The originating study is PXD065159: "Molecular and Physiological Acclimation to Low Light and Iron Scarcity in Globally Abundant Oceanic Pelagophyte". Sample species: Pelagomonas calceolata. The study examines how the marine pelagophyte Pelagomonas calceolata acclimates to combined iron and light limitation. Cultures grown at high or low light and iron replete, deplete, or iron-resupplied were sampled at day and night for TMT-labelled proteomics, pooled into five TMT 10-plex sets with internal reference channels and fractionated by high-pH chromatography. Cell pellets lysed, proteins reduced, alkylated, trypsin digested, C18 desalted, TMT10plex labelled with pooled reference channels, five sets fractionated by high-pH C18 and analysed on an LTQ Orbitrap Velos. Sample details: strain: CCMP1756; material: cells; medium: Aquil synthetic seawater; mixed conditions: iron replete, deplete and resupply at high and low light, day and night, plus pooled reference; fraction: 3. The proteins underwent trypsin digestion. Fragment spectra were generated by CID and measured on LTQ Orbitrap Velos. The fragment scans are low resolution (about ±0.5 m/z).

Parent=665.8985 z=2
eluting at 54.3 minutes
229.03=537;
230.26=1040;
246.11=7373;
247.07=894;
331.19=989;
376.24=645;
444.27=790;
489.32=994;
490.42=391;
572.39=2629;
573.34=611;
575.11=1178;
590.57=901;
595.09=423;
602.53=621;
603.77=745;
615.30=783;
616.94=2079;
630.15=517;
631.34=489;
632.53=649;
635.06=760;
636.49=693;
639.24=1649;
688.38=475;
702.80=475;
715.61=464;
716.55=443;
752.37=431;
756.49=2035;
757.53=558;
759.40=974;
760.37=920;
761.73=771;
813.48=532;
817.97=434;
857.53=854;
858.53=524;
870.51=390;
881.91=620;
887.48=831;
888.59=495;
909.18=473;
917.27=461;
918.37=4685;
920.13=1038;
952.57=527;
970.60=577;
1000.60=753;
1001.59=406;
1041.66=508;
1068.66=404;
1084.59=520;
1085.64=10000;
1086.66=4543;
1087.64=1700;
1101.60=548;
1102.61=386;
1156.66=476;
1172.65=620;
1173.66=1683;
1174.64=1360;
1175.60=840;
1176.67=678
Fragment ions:
246.11,y(2)+ +AR
688.38,y(6)+
759.40,y(7)+ +A
887.48,y(8)+ +Q
1000.60,y(9)+ +L
331.19,b(1)+ +(+229.16)-T
444.27,b(2)+ +L
572.39,b(3)+ +Q
756.49,b(5)+ +AL
857.53,b(6)+ +T
970.60,b(7)+ +L
1085.64,b(8)+ +D
1156.66,b(9)+ +A
229.03,y(2)-NH3+
870.51,y(8)-NH3+
952.57,b(7)-H2O+
1068.66,b(8)-NH3+
615.30,a(4)+
573.34,b(3)+ 13C
757.53,b(5)+ 13C
858.53,b(6)+ 13C
888.59,y(8)+ 13C
1001.59,y(9)+ 13C
1086.66,b(8)+ 13C
Call: (+229.16)-TLQALTLDAR (high)
Formula: C55[13C]4H104N15[15N]O18
Intensity explained: 52%
Cleavages seen: 9 of 9
Source protein: SH3 domain-containing protein (PECAL_1P09120, A0A8J2WE11)
Precursor neutral mass: 1329.782 Da
Order not fixed by the main ion series: none